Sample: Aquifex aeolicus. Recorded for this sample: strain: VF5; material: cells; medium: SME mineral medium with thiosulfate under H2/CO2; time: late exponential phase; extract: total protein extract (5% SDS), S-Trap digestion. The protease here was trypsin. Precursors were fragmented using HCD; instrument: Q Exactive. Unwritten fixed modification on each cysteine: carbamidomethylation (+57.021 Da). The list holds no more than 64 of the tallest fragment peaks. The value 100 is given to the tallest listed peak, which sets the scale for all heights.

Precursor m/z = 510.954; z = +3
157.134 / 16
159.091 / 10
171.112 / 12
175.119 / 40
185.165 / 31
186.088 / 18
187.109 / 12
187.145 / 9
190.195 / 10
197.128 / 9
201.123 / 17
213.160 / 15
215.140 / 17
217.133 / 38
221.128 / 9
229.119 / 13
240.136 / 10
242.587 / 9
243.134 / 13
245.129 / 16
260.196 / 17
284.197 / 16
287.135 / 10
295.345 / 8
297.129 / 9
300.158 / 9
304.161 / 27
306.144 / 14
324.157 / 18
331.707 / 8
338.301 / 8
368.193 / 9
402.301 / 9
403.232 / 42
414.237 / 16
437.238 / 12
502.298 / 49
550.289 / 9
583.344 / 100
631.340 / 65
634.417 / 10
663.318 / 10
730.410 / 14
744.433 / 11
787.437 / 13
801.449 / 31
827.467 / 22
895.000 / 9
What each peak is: y1+ +R at 175.119; y2+ +E at 304.161; y3+ +V at 403.232; y4+ +V at 502.298; y5+ +E at 631.340; y6+ +L at 744.433; y7+ +G at 801.449; b2+ +IV at 213.160; b3+ +A at 284.197; b6+ +LEG at 583.344; b7+ +F at 730.410; b8+ +G at 787.437; y2-NH3+ at 287.135; a2+ at 185.165; int(VA) at 171.112; int(EV-CO) at 201.123; int(LE-CO) at 215.140; int(EV) at 229.119; int(LE) at 243.134; int(LEG) at 300.158
Likeliest peptide: IVALEGFGLEVVER [99%]
Modified residues: none
Theoretical neutral mass: 1529.8453 Da
Matched intensity: 61%
Bonds covered: 10 of 13
Protein: Riboflavin biosynthesis protein RibBA (ribBA, O66679)
Residues: 367-380
Organism: Aquifex aeolicus